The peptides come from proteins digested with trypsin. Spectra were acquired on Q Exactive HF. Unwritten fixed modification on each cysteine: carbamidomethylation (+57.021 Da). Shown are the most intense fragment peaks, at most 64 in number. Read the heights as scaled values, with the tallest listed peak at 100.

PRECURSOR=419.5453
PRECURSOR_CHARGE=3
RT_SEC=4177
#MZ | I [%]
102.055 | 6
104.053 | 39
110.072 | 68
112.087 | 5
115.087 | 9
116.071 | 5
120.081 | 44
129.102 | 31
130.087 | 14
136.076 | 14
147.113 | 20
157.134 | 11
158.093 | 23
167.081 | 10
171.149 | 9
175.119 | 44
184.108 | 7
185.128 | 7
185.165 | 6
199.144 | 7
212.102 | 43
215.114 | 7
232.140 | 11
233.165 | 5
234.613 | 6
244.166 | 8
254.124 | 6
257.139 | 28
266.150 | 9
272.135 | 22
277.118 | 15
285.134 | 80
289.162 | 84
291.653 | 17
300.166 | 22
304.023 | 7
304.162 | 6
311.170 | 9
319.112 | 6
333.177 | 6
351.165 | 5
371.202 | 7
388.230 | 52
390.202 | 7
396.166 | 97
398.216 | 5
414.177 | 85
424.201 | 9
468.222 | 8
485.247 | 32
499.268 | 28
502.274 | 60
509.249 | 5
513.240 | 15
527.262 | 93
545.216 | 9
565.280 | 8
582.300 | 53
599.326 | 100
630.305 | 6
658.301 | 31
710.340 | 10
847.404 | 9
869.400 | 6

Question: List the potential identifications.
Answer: HFEIMPNVGGR
Match probability: 0.99

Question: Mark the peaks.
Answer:
| m/z | ion |
|---|---|
| 102.06 | immonium E |
| 104.05 | immonium M |
| 110.07 | immonium H |
| 112.09 | immonium R-NH3 |
| 120.08 | immonium F |
| 158.09 | y1-NH3 |
| 175.12 | y1 |
| 184.11 | int. PN-CO |
| 212.10 | int. PN |
| 215.11 | y2-NH3 |
| 232.14 | y2 |
| 257.14 | a2 |
| 272.14 | y3-NH3 |
| 277.12 | int. FE |
| 285.13 | b2 |
| 289.16 | y3 |
| 291.65 | y6-NH3++ |
| 300.17 | y6++ |
| 311.17 | int. PNV |
| 371.20 | y4-NH3 |
| 388.23 | y4 |
| 390.20 | int. FEI |
| 396.17 | b3-H2O |
| 414.18 | b3 |
| 485.25 | y5-NH3 |
| 499.27 | a4 |
| 502.27 | y5 |
| 509.25 | b4-H2O |
| 527.26 | b4 |
| 582.30 | y6-NH3 |
| 599.33 | y6 |
| 630.31 | a5 |
| 658.30 | b5 |
| 869.40 | b7 |

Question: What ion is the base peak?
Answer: Peak at m/z 599.326, assigned y6: the last 6 residues (PNVGGR), charge 1+.

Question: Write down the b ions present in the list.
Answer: b2, b3, b4, b5 and b7.